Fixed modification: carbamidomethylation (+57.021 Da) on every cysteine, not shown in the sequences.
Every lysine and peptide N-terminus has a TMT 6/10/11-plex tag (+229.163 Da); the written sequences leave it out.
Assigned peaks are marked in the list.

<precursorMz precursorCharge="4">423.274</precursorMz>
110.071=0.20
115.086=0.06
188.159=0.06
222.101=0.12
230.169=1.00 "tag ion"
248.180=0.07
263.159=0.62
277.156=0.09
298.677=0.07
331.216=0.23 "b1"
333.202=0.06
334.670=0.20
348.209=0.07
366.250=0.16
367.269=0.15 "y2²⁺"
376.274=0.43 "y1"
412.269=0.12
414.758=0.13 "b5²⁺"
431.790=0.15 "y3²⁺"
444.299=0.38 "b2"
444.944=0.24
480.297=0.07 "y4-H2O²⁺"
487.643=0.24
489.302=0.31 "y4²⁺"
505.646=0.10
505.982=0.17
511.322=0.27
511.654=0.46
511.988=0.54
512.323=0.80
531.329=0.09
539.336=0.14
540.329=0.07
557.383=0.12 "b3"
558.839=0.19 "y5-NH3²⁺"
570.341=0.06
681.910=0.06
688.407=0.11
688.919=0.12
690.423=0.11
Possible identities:
1) TLLRDEKK	99%
Mods: only the fixed ones
Formula: C67[13C]12H139N16[15N]3O20
Bonds covered: 7 of 7
Protein match: Talin-1 (Tln1, P26039)
Residues: 150-157

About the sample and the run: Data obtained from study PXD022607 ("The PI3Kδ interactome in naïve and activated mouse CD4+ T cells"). Source species: Mus musculus. Sample conditions: material: CD4+ T cell blasts; extract: streptavidin affinity purification; mixed: p110δ-AviTag vs control pull-down, unstimulated vs TCR-stimulated. Peptides were generated by digestion with trypsin. The fragmentation method was HCD, and the measurements were made on Q Exactive Plus.